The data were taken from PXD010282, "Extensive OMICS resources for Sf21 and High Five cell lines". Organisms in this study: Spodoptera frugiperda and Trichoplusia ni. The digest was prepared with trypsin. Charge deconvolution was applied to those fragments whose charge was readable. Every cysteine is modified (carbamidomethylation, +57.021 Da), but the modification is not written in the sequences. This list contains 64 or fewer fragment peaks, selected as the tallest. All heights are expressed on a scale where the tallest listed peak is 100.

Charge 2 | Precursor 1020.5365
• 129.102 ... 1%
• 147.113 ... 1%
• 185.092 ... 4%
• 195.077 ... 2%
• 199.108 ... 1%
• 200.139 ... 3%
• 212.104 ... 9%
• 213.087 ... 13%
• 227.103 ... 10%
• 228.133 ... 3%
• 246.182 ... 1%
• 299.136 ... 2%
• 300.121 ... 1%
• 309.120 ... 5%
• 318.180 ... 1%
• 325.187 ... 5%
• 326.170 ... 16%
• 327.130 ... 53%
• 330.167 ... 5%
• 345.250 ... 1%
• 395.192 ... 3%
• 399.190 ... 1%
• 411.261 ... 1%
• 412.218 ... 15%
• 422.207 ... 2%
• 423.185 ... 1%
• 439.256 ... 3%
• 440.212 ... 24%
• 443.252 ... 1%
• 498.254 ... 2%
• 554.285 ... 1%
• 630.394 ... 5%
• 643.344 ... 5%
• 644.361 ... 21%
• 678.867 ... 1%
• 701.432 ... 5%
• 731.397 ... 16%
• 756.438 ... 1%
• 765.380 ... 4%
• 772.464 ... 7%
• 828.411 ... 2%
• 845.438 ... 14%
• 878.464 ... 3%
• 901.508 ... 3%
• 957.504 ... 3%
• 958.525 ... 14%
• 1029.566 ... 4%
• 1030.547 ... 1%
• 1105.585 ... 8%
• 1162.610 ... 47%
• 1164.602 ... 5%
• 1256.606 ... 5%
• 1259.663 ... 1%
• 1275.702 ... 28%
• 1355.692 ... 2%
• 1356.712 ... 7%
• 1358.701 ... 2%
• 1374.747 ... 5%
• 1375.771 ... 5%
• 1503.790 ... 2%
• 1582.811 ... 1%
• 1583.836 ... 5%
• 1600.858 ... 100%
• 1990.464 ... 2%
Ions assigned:
* 147.113 = y1
* 246.182 = y2
* 345.250 = y3
* 644.361 = y6
* 731.397 = y7
* 845.438 = y8
* 958.525 = y9
* 1105.585 = y10
* 1162.610 = y11
* 1275.702 = y12
* 1374.747 = y13
* 1503.790 = y14
* 1600.858 = y15
* 213.087 = b2
* 327.130 = b3
* 440.212 = b4
* 765.380 = b7
* 878.464 = b8
* 129.102 = y1-H2O
* 443.252 = y4-NH3
* 828.411 = y8-NH3
* 1583.836 = y15-NH3
* 195.077 = b2-H2O
* 309.120 = b3-H2O
* 422.207 = b4-H2O
* 423.185 = b4-NH3
* 185.092 = a2
* 299.136 = a3
* 412.218 = a4
* 199.108 = internal PE-CO
* 200.139 = internal NL-CO
* 212.104 = internal PN
* 227.103 = internal PE
* 228.133 = internal NL
* 300.121 = internal PSD
* 318.180 = internal IGF
* 325.187 = internal PNL
* 326.170 = internal PEV
* 399.190 = internal PSDV
* 439.256 = internal LPEV
* 498.254 = internal PSDVV
* 643.344 = internal PEVIGF
ID: DPNLPEVIGFLNSPSDVVK
Reliability: 0.99
Modifications: none
Elemental formula: C92H146N22O30
Theoretical neutral mass: 2039.0575 Da
Bonds covered: 15 of 18
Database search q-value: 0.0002
Precursor neutral mass: 2039.058 Da